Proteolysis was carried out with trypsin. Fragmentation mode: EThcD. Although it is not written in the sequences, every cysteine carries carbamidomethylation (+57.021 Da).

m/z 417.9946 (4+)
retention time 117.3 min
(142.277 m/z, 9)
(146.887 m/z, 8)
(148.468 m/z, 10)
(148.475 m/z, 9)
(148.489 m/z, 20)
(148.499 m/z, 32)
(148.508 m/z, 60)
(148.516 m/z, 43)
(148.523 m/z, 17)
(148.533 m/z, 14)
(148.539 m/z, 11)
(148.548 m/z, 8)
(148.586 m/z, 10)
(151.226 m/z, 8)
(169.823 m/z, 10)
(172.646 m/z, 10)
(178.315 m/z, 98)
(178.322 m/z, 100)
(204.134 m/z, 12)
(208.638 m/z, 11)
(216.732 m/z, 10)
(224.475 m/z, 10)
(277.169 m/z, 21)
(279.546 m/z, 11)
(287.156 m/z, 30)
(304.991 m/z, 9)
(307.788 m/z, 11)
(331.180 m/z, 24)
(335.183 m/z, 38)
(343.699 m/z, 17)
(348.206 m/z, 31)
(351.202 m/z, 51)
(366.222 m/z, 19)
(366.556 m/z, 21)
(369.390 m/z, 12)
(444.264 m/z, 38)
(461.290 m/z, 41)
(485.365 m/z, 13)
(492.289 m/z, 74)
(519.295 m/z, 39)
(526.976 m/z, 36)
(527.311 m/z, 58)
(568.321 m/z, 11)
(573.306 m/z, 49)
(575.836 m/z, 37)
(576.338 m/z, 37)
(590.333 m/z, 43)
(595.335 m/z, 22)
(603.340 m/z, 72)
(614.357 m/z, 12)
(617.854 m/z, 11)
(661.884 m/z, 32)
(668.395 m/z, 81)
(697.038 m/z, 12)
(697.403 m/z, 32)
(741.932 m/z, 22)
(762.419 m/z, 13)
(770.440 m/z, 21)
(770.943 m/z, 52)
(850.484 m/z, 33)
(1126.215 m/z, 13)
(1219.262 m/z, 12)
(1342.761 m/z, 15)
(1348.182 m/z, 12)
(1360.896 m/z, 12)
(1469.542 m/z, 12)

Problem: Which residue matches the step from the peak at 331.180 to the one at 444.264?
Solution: Spacing 113.084 -> leucine or isoleucine (L/I), residue mass 113.084.

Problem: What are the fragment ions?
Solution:
mz,ion
204.134,y2 +GK
351.202,y3 +F
492.289,y8++
366.222,y9+++ +L
335.183,z3 +FGK
595.335,z5 +FI
661.884,z11++
697.403,z12++ +A
331.180,b3 +KMA
444.264,b4 +L
573.306,b5 +E
287.156,b5++
343.699,b6++ +L
603.340,b10++
277.169,c2 +KM
348.206,c3 +A
461.290,c4 +L
590.333,c5 +E
850.484,c7 +LF
668.395,c11++
741.932,c12++ +F
770.440,c13++ +G
762.419,y13-NH3++
366.556,y9+++ isotope

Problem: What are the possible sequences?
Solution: KMALELFKPFIFGK
Assignment confidence: 99%
Competing matches: -